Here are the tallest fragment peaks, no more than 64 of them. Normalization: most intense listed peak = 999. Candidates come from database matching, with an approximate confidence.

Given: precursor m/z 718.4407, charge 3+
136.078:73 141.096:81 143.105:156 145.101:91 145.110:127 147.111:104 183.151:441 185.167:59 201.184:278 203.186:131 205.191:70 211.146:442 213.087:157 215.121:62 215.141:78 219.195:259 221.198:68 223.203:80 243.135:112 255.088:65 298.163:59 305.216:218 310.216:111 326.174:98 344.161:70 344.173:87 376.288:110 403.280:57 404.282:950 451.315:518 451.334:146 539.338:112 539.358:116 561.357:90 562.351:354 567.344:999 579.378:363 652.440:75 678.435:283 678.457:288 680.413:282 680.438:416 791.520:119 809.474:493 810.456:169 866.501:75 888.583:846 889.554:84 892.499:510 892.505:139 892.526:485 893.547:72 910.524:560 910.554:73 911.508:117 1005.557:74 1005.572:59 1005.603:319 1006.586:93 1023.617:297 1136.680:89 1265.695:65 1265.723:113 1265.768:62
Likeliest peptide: [iTRAQ8plex]-VYIETILEPLVQK[iTRAQ8plex]
Confidence: high, 99%
Competing matches: none close
Mods: an iTRAQ 8-plex tag on the N-terminus and an iTRAQ 8-plex tag on K13 | Chemical formula: C87[13C]14H169N21[15N]2O27 | Theoretical neutral mass: 2152.2969 Da | Precursor mass error: +1.6 ppm | Bond coverage: 12 of 12 | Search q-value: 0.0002 | Measured neutral mass: 2152.300 Da | Order not shown by the fragments: none
Fragment assignments: imm(Y) = 136.078, PL-CO internal = 183.151, PL internal = 211.146, TI internal = 215.141, IE internal = 243.135, tag ion = 305.216, PLV internal = 310.216, a1 = 376.288, b1 = 404.282, y1 = 451.315, a2 = 539.358, y2-NH3 = 562.351, b2 = 567.344, y2 = 579.378, a3 = 652.440, y3 = 678.435, b3 = 680.438, y4 = 791.520, b4 = 809.474, y12-H2O++ = 866.501, y5 = 888.583, b5-H2O = 892.505, b5 = 910.524, b6-H2O = 1005.603, b6 = 1023.617, b7 = 1136.680, b8 = 1265.723

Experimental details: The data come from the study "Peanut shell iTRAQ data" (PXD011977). Derived from Arachis hypogaea. Experimental condition: run type: fraction series; material: shell; extract: high-pH reversed-phase peptide fraction; itraq channels: mixed treatment conditions. The sample was digested using trypsin. Mass spectrometer used: TripleTOF 5600.